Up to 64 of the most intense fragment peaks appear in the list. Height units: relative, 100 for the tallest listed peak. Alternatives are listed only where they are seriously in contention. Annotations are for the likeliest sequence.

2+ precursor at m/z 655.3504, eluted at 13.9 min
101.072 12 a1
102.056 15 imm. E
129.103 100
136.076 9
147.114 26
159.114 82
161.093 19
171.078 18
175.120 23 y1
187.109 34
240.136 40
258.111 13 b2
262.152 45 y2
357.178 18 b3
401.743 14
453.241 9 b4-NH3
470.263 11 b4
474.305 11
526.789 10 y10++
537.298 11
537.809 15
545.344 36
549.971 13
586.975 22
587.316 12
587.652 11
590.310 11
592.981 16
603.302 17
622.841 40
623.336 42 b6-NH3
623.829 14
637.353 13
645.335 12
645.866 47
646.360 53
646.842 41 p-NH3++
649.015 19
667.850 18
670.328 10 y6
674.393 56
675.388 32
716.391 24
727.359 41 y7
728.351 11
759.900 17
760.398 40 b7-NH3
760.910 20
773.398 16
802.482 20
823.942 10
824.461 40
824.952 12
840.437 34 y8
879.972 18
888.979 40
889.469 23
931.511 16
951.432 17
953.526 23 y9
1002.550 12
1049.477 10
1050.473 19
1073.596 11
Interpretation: QEVLIGHVGDSR
Confidence: 99%
Lower-ranked matches: none close
PTMs: none
Chemical formula: C55H92N18O19
Theoretical neutral mass: 1308.6786 Da
Precursor mass error: +5.8 ppm
Explained intensity: 25%
Protein match: Phosphoprotein phosphatase (DEACI_0836, A0A8S0Y458)
Residues: 107-118
Taxon: Acididesulfobacillus acetoxydans
Order not fixed by the main ion series: Q1-E2, H7-D10
Another precursor seems to contribute: SVEKGKMEAAEKEAVLSR (3+, m/z 654.69): b2 (187.109), y4 (474.305), y5 (545.344), y7 (802.482), y10 (1073.596)

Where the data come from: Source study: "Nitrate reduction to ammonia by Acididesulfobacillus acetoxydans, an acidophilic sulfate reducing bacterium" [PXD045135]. This one is from Acididesulfobacillus acetoxydans. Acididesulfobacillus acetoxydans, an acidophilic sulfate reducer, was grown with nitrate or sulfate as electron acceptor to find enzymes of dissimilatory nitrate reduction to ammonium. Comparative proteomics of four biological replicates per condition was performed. Conditions of this sample: strain: DSM 29876; material: cells; medium: anoxic basal medium with glycerol and yeast extract; time: mid-exponential phase; treatment: nitrate as electron acceptor (20 mM nitrate). For digestion, trypsin was used. Mass spectrometer: Orbitrap Exploris 480. Fragmentation method: HCD.